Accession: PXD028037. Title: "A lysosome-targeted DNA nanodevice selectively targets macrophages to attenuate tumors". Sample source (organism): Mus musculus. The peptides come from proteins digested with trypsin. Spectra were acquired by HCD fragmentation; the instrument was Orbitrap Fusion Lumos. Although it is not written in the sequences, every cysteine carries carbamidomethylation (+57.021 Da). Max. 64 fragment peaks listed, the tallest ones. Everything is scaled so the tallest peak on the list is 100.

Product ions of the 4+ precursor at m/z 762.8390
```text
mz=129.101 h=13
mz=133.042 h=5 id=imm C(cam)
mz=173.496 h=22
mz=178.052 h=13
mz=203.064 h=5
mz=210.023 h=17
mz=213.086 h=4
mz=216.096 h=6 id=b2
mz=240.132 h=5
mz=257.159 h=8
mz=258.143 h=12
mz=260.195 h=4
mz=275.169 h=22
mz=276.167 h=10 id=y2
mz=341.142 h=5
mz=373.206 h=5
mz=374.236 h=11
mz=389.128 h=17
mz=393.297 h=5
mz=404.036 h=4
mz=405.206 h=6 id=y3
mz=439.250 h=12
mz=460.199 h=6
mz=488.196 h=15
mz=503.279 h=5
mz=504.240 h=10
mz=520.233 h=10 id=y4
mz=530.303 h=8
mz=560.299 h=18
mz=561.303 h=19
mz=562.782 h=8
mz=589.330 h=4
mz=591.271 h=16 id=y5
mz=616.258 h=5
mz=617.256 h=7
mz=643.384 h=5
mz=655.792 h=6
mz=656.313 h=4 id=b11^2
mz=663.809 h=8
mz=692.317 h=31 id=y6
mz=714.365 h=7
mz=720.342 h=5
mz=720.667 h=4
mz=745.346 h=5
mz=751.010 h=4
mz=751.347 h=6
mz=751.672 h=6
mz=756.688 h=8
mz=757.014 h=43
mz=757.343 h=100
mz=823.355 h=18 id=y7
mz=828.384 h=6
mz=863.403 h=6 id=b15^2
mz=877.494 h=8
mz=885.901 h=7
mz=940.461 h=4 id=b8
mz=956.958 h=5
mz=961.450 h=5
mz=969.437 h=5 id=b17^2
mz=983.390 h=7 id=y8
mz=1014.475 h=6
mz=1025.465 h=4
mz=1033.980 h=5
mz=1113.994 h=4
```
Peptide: SQEM(+15.99)VHLVNKEPSETPDQCMTADETR, probability 90%
Mods: oxidation on M4
Molecular formula: C122H198N36O49S3
Mass error: -0.1 ppm
From protein: CD44 antigen (Cd44, P15379)
Residues: 742-767
Neutral mass: 3047.327 Da